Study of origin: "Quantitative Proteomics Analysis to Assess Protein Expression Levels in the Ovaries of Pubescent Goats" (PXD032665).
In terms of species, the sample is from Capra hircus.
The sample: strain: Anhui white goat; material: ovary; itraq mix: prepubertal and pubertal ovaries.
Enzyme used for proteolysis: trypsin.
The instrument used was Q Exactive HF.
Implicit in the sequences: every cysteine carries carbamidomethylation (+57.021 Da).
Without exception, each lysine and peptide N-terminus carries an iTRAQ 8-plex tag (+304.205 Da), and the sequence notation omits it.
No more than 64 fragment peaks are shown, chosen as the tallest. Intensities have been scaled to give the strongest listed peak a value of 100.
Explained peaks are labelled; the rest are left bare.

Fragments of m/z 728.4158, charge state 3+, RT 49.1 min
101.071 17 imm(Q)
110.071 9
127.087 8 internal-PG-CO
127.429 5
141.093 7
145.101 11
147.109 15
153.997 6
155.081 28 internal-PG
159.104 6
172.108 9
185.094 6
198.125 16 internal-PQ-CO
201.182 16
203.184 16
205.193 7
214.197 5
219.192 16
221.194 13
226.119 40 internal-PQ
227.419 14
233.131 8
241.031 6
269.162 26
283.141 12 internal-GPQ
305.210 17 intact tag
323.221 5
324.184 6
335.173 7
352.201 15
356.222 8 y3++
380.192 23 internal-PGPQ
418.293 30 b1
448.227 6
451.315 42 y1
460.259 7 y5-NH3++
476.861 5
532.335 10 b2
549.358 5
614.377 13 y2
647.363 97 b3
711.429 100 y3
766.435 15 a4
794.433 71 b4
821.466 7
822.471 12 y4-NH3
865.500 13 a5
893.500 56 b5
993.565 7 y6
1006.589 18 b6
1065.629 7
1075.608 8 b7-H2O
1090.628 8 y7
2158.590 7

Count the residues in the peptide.
It contains 14 residues.

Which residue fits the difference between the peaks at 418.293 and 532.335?
Observed 114.042, residue mass 114.043, matched to asparagine (N).

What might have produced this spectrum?
* INDFVLSPGPQPYK, 99%

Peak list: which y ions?
y1, y2, y3, y6 and y7.

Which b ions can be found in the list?
b1, b2, b3, b4, b5 and b6.

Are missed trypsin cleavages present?
Count: 0.